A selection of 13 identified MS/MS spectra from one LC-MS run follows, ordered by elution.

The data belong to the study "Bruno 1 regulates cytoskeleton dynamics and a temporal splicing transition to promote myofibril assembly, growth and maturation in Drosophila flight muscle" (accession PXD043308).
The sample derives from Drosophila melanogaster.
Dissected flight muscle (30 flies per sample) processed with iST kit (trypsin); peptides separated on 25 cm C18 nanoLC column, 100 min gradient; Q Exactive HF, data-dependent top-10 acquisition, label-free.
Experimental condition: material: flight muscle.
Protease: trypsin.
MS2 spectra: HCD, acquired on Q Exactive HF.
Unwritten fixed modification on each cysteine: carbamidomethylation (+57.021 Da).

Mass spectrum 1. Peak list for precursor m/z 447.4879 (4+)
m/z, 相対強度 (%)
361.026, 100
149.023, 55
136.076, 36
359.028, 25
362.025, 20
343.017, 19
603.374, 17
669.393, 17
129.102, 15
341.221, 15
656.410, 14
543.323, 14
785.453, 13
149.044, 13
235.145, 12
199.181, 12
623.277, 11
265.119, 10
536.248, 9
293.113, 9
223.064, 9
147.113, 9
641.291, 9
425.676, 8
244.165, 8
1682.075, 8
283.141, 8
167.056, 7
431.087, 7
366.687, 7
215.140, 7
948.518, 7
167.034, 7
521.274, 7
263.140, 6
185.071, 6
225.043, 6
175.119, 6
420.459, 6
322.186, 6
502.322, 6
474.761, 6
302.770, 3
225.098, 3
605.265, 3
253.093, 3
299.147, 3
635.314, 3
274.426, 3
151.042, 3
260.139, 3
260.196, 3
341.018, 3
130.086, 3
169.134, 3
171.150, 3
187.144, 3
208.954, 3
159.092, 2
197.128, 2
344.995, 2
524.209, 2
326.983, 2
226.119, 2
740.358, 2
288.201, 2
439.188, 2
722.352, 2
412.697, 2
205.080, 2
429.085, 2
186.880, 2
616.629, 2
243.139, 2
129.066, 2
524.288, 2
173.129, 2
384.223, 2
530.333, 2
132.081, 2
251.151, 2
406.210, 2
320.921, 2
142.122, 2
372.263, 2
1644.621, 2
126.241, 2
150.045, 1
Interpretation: VSHDTTVVYELGNKPK
Match confidence: 0.99
Mass error: -2.0 ppm
Bonds covered: 10 of 15
Stretches of unproven order: V1-D4, G12-N13
Marked peaks:
129.102 y1-H2O
130.086 y1-NH3
136.076 immonium Y
147.113 y1
235.145 y4-NH3^2
244.165 y2
372.263 y3
384.223 y7-H2O^2
439.188 b4
474.761 y8^2
543.323 y5
623.277 b6-H2O
641.291 b6
656.410 y6
722.352 b7-H2O
740.358 b7
785.453 y7
948.518 y8

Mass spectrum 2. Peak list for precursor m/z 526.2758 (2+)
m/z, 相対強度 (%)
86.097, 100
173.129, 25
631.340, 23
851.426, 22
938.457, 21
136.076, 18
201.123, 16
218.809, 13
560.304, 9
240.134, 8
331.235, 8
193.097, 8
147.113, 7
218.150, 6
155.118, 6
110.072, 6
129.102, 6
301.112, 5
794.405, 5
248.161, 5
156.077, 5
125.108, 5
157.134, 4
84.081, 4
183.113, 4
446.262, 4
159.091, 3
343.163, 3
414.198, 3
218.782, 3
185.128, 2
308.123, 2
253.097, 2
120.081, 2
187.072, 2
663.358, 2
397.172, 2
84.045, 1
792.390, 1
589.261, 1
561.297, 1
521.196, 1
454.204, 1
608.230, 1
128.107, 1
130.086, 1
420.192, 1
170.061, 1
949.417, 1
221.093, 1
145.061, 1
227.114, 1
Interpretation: LSGYANDLAK
Match confidence: 0.99
Mass error: +2.3 ppm
Bonds covered: 9 of 9
Organism: Drosophila melanogaster
Stretches of unproven order: none
Marked peaks:
84.081 immonium K-NH3
86.097 immonium L/I
129.102 y1-H2O
130.086 y1-NH3
136.076 immonium Y
145.061 internal SG
147.113 y1
157.134 internal LA-CO
173.129 a2
183.113 b2-H2O
185.128 internal LA
193.097 internal GY-CO
201.123 b2
218.150 y2
221.093 internal GY
240.134 b3-H2O
301.112 internal AND
308.123 internal SGY
331.235 y3
343.163 internal NDL
414.198 internal ANDL
446.262 y4
560.304 y5
589.261 b6-NH3
631.340 y6
794.405 y7
851.426 y8
938.457 y9

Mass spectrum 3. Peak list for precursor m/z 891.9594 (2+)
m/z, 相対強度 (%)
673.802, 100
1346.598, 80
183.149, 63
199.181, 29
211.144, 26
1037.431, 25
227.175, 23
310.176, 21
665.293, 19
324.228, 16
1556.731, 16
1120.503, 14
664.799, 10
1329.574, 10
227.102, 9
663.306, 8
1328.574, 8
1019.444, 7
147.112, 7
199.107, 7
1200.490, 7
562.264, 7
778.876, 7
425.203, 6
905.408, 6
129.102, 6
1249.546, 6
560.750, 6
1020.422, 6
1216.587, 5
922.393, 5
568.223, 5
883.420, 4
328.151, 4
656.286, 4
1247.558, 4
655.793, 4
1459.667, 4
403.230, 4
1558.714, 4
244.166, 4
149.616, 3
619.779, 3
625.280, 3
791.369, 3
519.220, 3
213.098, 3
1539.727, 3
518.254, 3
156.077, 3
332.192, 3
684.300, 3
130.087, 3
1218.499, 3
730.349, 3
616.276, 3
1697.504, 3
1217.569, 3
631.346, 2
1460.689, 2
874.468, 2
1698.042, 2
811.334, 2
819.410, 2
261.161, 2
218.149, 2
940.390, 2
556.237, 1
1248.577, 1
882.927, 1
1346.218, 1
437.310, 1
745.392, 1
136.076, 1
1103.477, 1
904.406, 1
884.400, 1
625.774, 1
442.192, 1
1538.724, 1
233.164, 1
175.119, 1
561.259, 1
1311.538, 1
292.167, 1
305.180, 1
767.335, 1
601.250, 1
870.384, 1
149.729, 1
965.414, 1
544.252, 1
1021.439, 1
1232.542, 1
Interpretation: IIPIPETNNQTHDYK
Match confidence: 0.99
Mass error: +5.3 ppm
Bonds covered: 13 of 14
Organism: Drosophila melanogaster
Stretches of unproven order: none
Marked peaks:
129.102 y1-H2O
130.087 y1-NH3
136.076 immonium Y
147.112 y1
183.149 internal IP-CO
199.107 internal PE-CO
199.181 a2
211.144 internal IP
227.102 internal PE
227.175 b2
292.167 y2-H2O
310.176 y2
324.228 b3
328.151 internal PET
425.203 y3
437.310 b4
442.192 internal PETN
544.252 y4-H2O
556.237 internal PETNN
560.750 y9^2
562.264 y4
616.276 y10-H2O^2
625.280 y10^2
663.306 y5
664.799 y11-H2O^2
665.293 y11-NH3^2
673.802 y11^2
730.349 y12^2
778.876 y13^2
791.369 y6
905.408 y7
1019.444 y8
1103.477 y9-NH3
1120.503 y9
1249.546 y10
1328.574 y11-H2O
1329.574 y11-NH3
1346.598 y11
1459.667 y12
1538.724 y13-H2O
1539.727 y13-NH3
1556.731 y13

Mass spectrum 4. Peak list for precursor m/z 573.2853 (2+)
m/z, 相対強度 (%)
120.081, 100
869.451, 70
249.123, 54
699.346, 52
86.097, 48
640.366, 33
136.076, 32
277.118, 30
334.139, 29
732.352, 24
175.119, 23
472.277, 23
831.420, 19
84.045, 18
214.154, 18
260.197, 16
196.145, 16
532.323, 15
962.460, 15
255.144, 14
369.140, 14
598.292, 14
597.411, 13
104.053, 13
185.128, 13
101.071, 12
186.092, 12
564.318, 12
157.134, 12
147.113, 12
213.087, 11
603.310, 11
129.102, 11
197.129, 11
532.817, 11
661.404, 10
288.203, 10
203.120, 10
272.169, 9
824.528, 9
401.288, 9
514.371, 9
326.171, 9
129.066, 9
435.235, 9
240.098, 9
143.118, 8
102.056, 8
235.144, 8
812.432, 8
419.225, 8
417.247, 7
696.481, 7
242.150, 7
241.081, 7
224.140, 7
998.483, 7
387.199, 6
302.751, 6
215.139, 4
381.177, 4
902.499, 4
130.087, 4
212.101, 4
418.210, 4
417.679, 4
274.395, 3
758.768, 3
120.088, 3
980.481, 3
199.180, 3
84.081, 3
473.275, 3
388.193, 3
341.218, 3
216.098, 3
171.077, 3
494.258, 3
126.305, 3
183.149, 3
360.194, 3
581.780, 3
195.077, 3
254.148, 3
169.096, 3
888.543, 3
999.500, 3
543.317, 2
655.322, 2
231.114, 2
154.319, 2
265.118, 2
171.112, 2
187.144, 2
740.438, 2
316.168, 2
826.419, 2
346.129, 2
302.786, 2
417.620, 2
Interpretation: FEGITYYPR
Match confidence: 0.99
Mass error: +0.6 ppm
Bonds covered: 7 of 8
Organism: Drosophila melanogaster
Stretches of unproven order: F1-E2
Marked peaks:
84.045 immonium E-H2O
86.097 immonium L/I
102.056 immonium E
120.081 immonium F
136.076 immonium Y
143.118 internal GI-CO
171.112 internal GI
175.119 y1
187.144 internal IT-CO
197.129 internal IT-H2O
215.139 internal IT
249.123 a2
255.144 y2-NH3
265.118 internal TY
272.169 y2
277.118 b2
334.139 b3
418.210 y3-NH3
435.235 y3
598.292 y4
699.346 y5
812.432 y6
869.451 y7
980.481 y8-H2O
Apparently also in the isolation window: QIYVPAPDIK, charge 2, m/z 572.32; its peaks: y1 147.113, b2 242.150, y2 260.197, y4 472.277, y5 543.317, y6 640.366, y8 902.499

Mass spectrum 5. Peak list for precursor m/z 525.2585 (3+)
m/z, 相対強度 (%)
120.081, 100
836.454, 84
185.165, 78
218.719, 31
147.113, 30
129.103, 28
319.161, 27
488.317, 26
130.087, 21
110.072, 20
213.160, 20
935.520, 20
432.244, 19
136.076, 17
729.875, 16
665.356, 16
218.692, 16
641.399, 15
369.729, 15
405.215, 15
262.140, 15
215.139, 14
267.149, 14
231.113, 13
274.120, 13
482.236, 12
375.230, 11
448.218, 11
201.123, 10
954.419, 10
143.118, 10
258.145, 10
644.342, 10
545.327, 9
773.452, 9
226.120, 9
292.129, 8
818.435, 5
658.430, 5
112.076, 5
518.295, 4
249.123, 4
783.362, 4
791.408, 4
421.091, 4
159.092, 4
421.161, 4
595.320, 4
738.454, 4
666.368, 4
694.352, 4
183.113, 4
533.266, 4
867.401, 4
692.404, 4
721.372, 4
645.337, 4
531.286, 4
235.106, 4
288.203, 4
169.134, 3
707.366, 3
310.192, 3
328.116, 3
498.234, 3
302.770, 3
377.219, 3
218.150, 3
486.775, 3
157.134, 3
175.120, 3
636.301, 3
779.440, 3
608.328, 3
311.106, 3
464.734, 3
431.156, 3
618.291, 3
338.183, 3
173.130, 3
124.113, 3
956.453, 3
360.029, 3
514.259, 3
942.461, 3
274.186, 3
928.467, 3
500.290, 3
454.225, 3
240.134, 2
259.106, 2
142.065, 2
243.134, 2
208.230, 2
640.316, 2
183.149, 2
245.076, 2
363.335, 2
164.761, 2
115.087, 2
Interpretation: FFVDHHFPVWDK
Match confidence: 0.99
Mass error: +1.5 ppm
Bonds covered: 8 of 11
Organism: Drosophila melanogaster
Stretches of unproven order: V3-D4, P8-V9
Marked peaks:
110.072 immonium H
120.081 immonium F
129.103 y1-H2O
130.087 y1-NH3
147.113 y1
159.092 immonium W
262.140 y2
267.149 a2
448.218 y3
464.734 y7^2
498.234 internal PVWD
533.266 y8^2
640.316 y10^2
644.342 y5
783.362 b6
791.408 y6
928.467 y7
Apparently also in the isolation window: IVGSFLIGDK, charge 2, m/z 524.81; its peaks: b2 213.160, y3 319.161, y4 432.244, y5 545.327, y8 836.454, y9 935.520

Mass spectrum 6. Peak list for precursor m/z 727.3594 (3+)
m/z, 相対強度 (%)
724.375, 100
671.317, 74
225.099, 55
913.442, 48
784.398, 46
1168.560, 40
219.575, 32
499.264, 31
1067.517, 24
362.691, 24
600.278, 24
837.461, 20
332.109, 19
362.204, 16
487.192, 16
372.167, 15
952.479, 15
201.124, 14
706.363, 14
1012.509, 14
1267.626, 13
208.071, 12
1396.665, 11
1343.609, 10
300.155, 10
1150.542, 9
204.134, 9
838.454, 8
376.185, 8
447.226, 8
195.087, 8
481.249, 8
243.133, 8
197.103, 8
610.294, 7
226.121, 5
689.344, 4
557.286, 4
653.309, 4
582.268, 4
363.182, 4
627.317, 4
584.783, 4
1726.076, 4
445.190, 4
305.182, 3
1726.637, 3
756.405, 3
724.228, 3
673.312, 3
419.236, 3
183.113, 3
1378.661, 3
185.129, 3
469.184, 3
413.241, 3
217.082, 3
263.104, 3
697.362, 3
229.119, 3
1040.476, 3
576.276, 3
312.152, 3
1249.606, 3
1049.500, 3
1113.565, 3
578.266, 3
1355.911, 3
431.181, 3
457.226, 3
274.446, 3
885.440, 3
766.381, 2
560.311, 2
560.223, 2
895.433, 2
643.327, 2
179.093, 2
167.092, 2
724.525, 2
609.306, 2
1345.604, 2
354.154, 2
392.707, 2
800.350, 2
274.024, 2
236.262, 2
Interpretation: SHFDLAIEVTDDLPQHGTGK
Match confidence: 0.99
Mass error: +0.8 ppm
Bonds covered: 17 of 19
Organism: Drosophila melanogaster
Stretches of unproven order: S1-H2, G19-K20
Marked peaks:
167.092 internal HG-CO
183.113 internal VT-H2O
185.129 internal LA
195.087 internal HG
197.103 a2
201.124 internal VT
204.134 y2
217.082 internal TD
225.099 b2
226.121 internal PQ
229.119 internal DL
243.133 internal IE
263.104 internal FD
300.155 internal DLA
305.182 y3
332.109 internal TDD
354.154 b3-H2O
362.204 y4
362.691 y7^2
372.167 b3
376.185 internal FDL
392.707 b7^2
413.241 internal DLAI
419.236 y8^2
431.181 internal VTDD
445.190 internal EVTD
447.226 internal FDLA
457.226 b8^2
469.184 b4-H2O
481.249 y5-H2O
487.192 b4
499.264 y5
557.286 b10^2
576.276 y11-NH3^2
578.266 internal PQHGTG
582.268 b5-H2O
584.783 y11^2
600.278 b5
609.306 y6-H2O
610.294 y6-NH3
627.317 y6
653.309 b6-H2O
671.317 b6
706.363 y7-H2O
724.375 y7
756.405 a7
766.381 b7-H2O
784.398 b7
837.461 y8
895.433 b8-H2O
913.442 b8
952.479 y9
1012.509 b9
1049.500 y10-H2O
1067.517 y10
1113.565 b10
1150.542 y11-H2O
1168.560 y11
1249.606 y12-H2O
1267.626 y12
1343.609 b12
1378.661 y13-H2O
1396.665 y13

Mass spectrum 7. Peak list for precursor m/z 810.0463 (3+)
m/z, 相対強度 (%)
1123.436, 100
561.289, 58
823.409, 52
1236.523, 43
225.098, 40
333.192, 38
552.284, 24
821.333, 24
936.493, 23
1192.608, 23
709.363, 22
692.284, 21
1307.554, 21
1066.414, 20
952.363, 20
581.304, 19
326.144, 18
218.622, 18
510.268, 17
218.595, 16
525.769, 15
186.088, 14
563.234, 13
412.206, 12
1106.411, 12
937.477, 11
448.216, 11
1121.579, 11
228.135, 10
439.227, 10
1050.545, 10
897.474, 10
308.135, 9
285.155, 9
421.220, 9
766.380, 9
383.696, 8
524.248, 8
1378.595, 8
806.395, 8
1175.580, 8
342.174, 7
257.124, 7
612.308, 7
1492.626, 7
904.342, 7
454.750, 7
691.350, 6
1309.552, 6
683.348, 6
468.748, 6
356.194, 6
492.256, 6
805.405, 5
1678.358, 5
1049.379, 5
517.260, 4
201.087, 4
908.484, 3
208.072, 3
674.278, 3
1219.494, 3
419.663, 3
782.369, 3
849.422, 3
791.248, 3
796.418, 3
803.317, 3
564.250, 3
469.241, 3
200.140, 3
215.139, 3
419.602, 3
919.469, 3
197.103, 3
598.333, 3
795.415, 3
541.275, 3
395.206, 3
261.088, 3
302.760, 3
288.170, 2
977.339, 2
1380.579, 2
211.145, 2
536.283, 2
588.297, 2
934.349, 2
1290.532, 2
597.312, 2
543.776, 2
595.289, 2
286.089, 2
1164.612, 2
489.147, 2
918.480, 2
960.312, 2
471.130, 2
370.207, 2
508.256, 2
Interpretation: SHTIAAQGGINAALGNMEEDDWK
Match confidence: 0.99
Mass error: +1.9 ppm
Bonds covered: 19 of 22
Organism: Drosophila melanogaster
Stretches of unproven order: S1-H2, E19-D20, W22-K23
Marked peaks:
186.088 internal QG
197.103 a2
200.140 internal IN-CO
215.139 internal TI
225.098 b2
228.135 internal IN
257.124 internal AQG
261.088 internal ME
285.155 internal GIN
308.135 b3-H2O
326.144 b3
333.192 y2
342.174 internal GGIN
356.194 internal QGGI
370.207 internal INAA
383.696 b8^2
412.206 b9^2
421.220 b4-H2O
439.227 b4
448.216 y3
468.748 b10^2
489.147 internal EEDD
492.256 b5-H2O
510.268 b5
517.260 b11-NH3^2
525.769 b11^2
552.284 b12-H2O^2
561.289 b12^2
581.304 b6
588.297 b13-NH3^2
674.278 y5-H2O
691.350 b7-H2O
692.284 y5
709.363 b7
766.380 b8
795.415 a9
803.317 y6-H2O
805.405 b9-H2O
821.333 y6
823.409 b9
918.480 b10-H2O
919.469 b10-NH3
934.349 y7-H2O
936.493 b10
952.363 y7
1049.379 y8-NH3
1050.545 b11
1066.414 y8
1106.411 y9-NH3
1121.579 b12
1123.436 y9
1164.612 a13
1175.580 b13-NH3
1192.608 b13
1219.494 y10-NH3
1236.523 y10
1290.532 y11-NH3
1307.554 y11
1378.595 y12
1492.626 y13

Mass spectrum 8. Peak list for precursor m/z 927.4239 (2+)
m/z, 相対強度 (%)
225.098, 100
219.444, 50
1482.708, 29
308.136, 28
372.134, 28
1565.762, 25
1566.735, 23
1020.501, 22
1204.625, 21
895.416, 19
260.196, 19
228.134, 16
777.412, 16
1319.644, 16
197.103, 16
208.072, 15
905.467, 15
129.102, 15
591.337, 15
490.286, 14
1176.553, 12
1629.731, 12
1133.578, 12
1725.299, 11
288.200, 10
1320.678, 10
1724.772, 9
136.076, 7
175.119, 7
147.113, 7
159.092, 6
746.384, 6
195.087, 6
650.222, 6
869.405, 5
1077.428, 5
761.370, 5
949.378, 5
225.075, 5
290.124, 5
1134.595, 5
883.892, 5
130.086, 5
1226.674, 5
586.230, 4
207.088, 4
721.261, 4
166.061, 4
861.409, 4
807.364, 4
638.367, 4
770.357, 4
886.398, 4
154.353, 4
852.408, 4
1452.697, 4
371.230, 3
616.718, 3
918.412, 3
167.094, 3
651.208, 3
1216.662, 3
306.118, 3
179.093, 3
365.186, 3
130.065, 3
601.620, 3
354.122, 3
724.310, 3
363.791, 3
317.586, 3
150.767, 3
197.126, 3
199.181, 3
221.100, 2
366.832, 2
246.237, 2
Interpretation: SHM(ox)YDALDQWTTELK
Match confidence: 0.99
Mass error: +1.7 ppm
Bonds covered: 13 of 14
Organism: Drosophila melanogaster
Stretches of unproven order: T12-E13
Marked peaks:
129.102 y1-H2O
130.086 y1-NH3
136.076 immonium Y
147.113 y1
159.092 immonium W
197.103 a2
207.088 b2-H2O
225.098 b2
260.196 y2
308.136 b3-CH4SO
354.122 b3-H2O
371.230 y3-H2O
372.134 b3
490.286 y4
591.337 y5
650.222 b5
721.261 b6
724.310 b12-H2O^2
777.412 y6
883.892 y14^2
895.416 prec-CH4SO^2
905.467 y7
918.412 prec-H2O^2
949.378 b8
1020.501 y8
1077.428 b9
1133.578 y9
1204.625 y10
1319.644 y11
1482.708 y12
1629.731 y13

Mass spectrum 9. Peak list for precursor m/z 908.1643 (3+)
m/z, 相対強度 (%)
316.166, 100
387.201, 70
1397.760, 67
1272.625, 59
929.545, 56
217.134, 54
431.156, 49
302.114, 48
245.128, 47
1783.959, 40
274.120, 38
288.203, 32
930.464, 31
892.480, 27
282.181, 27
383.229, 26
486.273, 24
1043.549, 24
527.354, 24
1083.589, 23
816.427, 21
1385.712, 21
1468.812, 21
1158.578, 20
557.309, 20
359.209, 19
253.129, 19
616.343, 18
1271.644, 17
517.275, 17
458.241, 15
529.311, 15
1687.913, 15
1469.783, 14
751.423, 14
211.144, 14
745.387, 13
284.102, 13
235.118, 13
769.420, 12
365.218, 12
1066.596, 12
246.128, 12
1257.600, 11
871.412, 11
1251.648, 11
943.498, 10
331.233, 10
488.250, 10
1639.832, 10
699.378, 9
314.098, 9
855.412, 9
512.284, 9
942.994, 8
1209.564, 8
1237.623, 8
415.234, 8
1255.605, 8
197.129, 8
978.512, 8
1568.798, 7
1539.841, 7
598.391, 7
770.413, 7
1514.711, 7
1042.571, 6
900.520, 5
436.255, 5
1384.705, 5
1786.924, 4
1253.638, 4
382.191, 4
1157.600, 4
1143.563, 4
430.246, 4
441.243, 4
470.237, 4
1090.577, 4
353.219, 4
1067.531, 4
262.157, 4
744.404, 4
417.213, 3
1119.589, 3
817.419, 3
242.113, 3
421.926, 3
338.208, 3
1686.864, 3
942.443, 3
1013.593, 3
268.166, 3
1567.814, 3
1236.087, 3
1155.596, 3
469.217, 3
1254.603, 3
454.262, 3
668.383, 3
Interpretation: VAPFAAPIATPFAAPYAHPYAAPVLAK
Match confidence: 0.99
Mass error: +1.0 ppm
Bonds covered: 15 of 26
Organism: Drosophila melanogaster
Stretches of unproven order: V1-P3, P7-I8, P11-F12, P15-A17, P19-A21, P23-V24, L25-K27
Marked peaks:
268.166 b3
282.181 internal API
316.166 internal APF
331.233 y3
353.219 internal AAPI
383.229 internal PIAT
387.201 internal APFA
415.234 b4
417.213 internal ATPF
469.217 internal PYAH
486.273 b5
527.354 y5
529.311 a6
557.309 b6
598.391 y6
699.378 y13^2
770.413 y15^2
892.480 y17^2
929.545 y9
942.994 y18^2
943.498 y18^2+i
978.512 y19^2
1066.596 y10
1083.589 y21^2
1397.760 y13
1468.812 y14
1539.841 y15
1567.814 b16-H2O
1783.959 y17

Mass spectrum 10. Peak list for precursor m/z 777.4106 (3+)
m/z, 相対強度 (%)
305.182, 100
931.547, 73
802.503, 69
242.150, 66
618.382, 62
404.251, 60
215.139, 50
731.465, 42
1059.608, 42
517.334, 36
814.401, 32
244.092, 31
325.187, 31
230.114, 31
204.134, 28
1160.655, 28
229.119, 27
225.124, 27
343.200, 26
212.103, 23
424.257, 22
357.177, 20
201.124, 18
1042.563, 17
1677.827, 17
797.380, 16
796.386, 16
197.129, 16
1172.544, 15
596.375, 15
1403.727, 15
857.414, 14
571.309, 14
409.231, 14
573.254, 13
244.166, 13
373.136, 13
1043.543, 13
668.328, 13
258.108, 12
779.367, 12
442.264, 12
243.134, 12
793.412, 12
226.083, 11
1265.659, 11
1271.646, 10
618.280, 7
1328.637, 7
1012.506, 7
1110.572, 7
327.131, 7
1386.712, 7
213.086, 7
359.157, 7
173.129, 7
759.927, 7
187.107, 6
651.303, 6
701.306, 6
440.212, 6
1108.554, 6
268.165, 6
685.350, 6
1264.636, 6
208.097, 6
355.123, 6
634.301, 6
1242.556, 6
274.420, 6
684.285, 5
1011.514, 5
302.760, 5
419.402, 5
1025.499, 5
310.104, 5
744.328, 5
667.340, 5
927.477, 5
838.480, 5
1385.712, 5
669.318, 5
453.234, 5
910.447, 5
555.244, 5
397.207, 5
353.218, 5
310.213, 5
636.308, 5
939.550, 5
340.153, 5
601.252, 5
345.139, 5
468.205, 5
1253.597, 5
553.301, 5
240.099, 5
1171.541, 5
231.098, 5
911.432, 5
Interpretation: IQTVENELDQTQEALTLVTGK
Match confidence: 0.99
Mass error: +3.7 ppm
Bonds covered: 17 of 20
Stretches of unproven order: I1-Q2, D9-Q10, G20-K21
Marked peaks:
173.129 internal TV-CO
187.107 y2-NH3
197.129 internal LT-H2O
201.124 internal TV
204.134 y2
212.103 internal QT-H2O
215.139 internal LT
225.124 b2-NH3
226.083 internal EN-H2O
229.119 internal VE
230.114 internal QT
240.099 internal QE-H2O
242.150 b2
244.092 internal EN
258.108 internal QE
305.182 y3
325.187 b3-H2O
327.131 internal DQT-H2O
343.200 b3
345.139 internal DQT
355.123 internal ENE-H2O
357.177 internal NEL
359.157 internal TQE
373.136 internal ENE
404.251 y4
424.257 b4-H2O
442.264 b4
517.334 y5
553.301 b5-H2O
571.309 b5
618.382 y6
667.340 b6-H2O
668.328 b6-NH3
685.350 b6
731.465 y7
796.386 b7-H2O
802.503 y8
814.401 b7
910.447 b8-NH3
927.477 b8
931.547 y9
1059.608 y10
1160.655 y11
1253.597 b11-H2O
1385.712 y13-H2O
1386.712 y13-NH3
1403.727 y13
Apparently also in the isolation window: EIIDVSTELGVESVIM(ox)GMPHR, charge 3, m/z 776.72; its peaks: b2 243.134, y3 409.231, y6 744.328, y7 857.414, y12 1328.637

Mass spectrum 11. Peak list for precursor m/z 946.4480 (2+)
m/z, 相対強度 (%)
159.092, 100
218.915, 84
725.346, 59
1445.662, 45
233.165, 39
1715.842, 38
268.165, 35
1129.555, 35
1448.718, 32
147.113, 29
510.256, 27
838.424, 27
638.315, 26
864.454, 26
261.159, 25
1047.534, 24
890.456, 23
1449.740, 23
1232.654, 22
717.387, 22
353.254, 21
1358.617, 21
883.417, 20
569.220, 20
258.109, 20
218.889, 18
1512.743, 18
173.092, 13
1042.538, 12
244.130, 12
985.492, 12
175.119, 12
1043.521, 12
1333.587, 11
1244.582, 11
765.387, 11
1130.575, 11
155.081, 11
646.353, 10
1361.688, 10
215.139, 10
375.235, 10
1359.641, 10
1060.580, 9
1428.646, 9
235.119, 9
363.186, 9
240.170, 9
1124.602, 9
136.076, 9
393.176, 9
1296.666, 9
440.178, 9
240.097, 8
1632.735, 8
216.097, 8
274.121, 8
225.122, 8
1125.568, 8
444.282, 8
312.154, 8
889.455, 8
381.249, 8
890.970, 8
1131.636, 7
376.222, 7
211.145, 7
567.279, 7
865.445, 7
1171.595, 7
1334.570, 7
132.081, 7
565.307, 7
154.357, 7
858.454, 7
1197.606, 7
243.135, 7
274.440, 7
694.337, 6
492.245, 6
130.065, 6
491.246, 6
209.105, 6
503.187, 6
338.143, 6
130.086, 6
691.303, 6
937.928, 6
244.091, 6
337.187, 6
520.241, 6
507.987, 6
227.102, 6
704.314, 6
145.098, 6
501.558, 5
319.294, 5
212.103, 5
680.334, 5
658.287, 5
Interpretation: LFWSNDSGFLSQFSEK
Match confidence: 0.99
Mass error: +1.4 ppm
Bonds covered: 13 of 15
Organism: Drosophila melanogaster
Stretches of unproven order: L1-F2, S14-E15
Marked peaks:
130.086 y1-NH3
147.113 y1
159.092 immonium W
233.165 a2
261.159 b2
363.186 y3
492.245 y4-H2O
503.187 internal WSND
510.256 y4
638.315 y5
725.346 y6
838.424 y7
937.928 prec-NH3^2
985.492 y8
1042.538 y9
1129.555 y10
1244.582 y11
1358.617 y12
1428.646 y13-NH3
1445.662 y13

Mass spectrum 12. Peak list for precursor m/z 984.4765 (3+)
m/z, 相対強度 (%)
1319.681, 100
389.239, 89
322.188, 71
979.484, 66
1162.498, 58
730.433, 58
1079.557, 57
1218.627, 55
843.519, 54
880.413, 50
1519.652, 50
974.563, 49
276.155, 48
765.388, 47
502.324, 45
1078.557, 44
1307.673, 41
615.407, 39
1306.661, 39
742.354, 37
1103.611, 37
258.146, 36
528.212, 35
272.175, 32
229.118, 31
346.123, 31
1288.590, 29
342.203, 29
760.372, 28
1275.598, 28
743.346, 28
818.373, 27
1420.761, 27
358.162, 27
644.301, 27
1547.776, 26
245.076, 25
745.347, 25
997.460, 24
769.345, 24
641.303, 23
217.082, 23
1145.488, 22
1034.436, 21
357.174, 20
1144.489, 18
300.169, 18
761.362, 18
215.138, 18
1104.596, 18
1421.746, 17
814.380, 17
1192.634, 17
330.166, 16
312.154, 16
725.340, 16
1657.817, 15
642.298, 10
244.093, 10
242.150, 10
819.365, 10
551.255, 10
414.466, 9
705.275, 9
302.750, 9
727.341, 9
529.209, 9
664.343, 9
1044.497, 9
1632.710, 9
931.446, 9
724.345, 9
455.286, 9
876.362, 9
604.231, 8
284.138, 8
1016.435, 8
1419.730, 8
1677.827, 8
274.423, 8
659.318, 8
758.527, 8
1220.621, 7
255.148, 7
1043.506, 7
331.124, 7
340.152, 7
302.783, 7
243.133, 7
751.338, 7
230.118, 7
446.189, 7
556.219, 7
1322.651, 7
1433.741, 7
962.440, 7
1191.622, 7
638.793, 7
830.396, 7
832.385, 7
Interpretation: WLTDQTSSDQIEDITDEMLDLIIEK
Match confidence: 0.99
Mass error: +2.4 ppm
Bonds covered: 19 of 24
Organism: Drosophila melanogaster
Stretches of unproven order: W1-L2, T3-Q5, S8-D9, E24-K25
Marked peaks:
215.138 internal LT
217.082 internal TD
229.118 internal DI
242.150 internal QI
243.133 internal IE
244.093 internal DQ
245.076 internal ED
258.146 y2-H2O
272.175 a2
276.155 y2
300.169 b2
312.154 internal LTD-H2O
330.166 internal LTD
331.124 internal SDQ
340.152 internal IED-H2O
342.203 internal LDL
346.123 internal TDE
357.174 internal DQI
358.162 internal IED
389.239 y3
446.189 internal TDQT
455.286 internal LDLI
502.324 y4
615.407 y5
644.301 b5
727.341 b6-H2O
730.433 y6
745.347 b6
765.388 y13-H2O^2
814.380 b7-H2O
830.396 y14-NH3^2
832.385 b7
843.519 y7
974.563 y8
1016.435 b9-H2O
1034.436 b9
1103.611 y9
1144.489 b10-H2O
1145.488 b10-NH3
1162.498 b10
1218.627 y10
1275.598 b11
1319.681 y11
1519.652 b13
1547.776 y13
1632.710 b14
Apparently also in the isolation window: TVGLCGATPWEDLQIDIVVDTINDFR, charge 3, m/z 983.16; its peaks: y2 322.188, y4 551.255, b7 659.318, y5 664.343, y7 880.413, y8 979.484, y9 1078.557, y11 1306.661

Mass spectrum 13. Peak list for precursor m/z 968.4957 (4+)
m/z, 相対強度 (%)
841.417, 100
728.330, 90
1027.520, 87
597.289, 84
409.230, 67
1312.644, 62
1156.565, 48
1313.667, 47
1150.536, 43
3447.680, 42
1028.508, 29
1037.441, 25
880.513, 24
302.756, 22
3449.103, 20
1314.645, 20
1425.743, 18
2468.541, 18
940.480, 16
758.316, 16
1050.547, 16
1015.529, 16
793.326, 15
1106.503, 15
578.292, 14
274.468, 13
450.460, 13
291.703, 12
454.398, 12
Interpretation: FGLEGCEIMIPALKEIIDVSTELGVESVIMGMPHR
Match confidence: 0.90
Mass error: +2.5 ppm
Bonds covered: 13 of 34
Organism: Drosophila melanogaster
Stretches of unproven order: F1-E7, I8-M9, P11-D18, V19-E22, G24-V25, G31-M32, P33-R35
Marked peaks:
409.230 y3
597.289 y5
728.330 y6
793.326 b7
841.417 y7
940.480 y8
1015.529 b18^2
1027.520 y9
1037.441 b9
1150.536 b10
1156.565 y10
1312.644 y12
1425.743 y13